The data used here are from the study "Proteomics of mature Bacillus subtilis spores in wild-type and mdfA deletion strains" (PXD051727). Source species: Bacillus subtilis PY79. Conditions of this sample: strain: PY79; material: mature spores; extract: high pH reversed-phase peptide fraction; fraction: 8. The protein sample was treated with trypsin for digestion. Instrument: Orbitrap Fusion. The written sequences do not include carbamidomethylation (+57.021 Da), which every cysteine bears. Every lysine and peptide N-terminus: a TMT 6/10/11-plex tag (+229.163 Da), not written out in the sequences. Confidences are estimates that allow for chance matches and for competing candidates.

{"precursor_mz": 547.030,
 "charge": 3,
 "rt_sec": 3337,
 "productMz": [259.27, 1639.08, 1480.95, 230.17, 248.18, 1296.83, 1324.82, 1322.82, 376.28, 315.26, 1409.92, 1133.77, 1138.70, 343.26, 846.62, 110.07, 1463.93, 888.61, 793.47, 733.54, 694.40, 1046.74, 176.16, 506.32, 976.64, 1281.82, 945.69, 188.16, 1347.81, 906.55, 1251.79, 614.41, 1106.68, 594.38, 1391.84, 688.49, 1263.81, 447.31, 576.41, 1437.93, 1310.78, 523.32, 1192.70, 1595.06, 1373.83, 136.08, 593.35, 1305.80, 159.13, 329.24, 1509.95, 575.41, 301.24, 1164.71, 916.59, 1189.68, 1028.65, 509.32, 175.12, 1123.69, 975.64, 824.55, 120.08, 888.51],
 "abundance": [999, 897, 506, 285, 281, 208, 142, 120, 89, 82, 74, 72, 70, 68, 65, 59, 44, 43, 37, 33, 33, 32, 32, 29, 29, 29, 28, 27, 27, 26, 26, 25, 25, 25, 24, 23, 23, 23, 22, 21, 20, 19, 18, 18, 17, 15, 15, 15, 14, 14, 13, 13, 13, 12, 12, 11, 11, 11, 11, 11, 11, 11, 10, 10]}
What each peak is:
* 136.08 = imm(Y)
* 230.17 = whole tag
* 315.26 = a1
* 343.26 = b1
* 376.28 = y1
* 506.32 = b2
* 593.35 = b3
* 694.40 = b4
* 733.54 = y2
* 793.47 = b5
* 846.62 = y3
* 906.55 = b6
* 945.69 = y4
* 1046.74 = y5
* 1133.77 = y6
* 1263.81 = b7
* 1296.83 = y7
* 1639.08 = parent
Assignment: IYSTVLKK
P(correct): 0.99
Not ruled out: nothing close
PTMs: only the fixed ones
Molecular formula: C69[13C]12H138N13[15N]3O18
Calculated monoisotopic mass: 1638.0689 Da
Matched intensity: 41%
Backbone bonds with an ion: 7 of 7
Protein: CTP synthase (pyrG, P13242)
Residues: 94-101
Protein's organism: Bacillus subtilis